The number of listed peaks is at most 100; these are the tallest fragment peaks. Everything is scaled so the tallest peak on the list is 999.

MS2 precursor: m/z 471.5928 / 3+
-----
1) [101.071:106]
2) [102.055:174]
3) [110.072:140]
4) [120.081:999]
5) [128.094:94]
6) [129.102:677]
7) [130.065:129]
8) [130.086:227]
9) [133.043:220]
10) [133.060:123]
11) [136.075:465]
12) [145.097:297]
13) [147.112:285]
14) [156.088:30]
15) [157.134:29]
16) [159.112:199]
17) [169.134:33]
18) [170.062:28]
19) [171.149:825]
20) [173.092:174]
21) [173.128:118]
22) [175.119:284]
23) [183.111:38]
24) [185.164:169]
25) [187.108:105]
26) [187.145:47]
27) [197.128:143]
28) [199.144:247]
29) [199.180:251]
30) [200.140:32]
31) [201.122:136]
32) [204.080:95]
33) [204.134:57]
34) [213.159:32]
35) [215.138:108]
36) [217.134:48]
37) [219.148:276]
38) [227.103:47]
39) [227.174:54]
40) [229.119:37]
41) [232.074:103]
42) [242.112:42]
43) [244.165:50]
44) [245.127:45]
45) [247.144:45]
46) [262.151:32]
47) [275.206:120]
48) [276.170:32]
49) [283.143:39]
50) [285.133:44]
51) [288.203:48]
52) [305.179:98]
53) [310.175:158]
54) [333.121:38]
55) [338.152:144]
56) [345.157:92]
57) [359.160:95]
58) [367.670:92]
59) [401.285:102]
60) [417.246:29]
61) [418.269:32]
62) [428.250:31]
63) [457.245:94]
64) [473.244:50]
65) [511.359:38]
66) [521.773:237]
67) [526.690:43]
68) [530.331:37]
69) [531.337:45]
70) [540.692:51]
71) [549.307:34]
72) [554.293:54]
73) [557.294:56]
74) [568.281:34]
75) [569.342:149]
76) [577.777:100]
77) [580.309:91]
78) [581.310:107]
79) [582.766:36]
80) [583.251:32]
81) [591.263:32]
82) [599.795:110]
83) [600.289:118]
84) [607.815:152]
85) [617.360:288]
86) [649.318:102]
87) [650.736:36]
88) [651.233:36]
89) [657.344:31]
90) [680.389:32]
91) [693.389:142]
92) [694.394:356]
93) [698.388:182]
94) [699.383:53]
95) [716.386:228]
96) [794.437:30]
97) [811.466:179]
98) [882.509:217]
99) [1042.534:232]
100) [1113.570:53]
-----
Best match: VVTAC[Carbamidomethyl]ALEFFKK, probability 0.99
PTMs: carbamidomethylation on C5; Formula: C66H105N15O17S; Matched intensity: 42%; Bonds covered: 10 of 11; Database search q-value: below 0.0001; Organism: Nasonia vitripennis; Neutral mass: 1411.757 Da; Residues whose order the peaks leave open: none
Ions assigned:
102.06 → immonium E
120.08 → immonium F
129.10 → y1-H2O
130.09 → y1-NH3
133.04 → immonium C(cam)
147.11 → y1
171.15 → a2
199.14 → b2
275.21 → y2
333.12 → int TAC[Carbamidomethyl]
345.16 → int C[Carbamidomethyl]AL
521.77 → y8(2+)
557.29 → y9(2+)
569.34 → y4
607.82 → y10(2+)
657.34 → y11(2+)
698.39 → y5
794.44 → y6-NH3
811.47 → y6
882.51 → y7
1042.53 → y8
1113.57 → y9

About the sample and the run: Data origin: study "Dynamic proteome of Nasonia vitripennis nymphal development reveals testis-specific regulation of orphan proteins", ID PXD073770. Sampled organism(s): Nasonia vitripennis. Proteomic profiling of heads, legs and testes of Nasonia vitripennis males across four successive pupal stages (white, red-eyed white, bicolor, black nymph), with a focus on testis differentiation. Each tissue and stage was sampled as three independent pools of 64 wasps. Protease used: trypsin. The measurements were made on Q Exactive HF.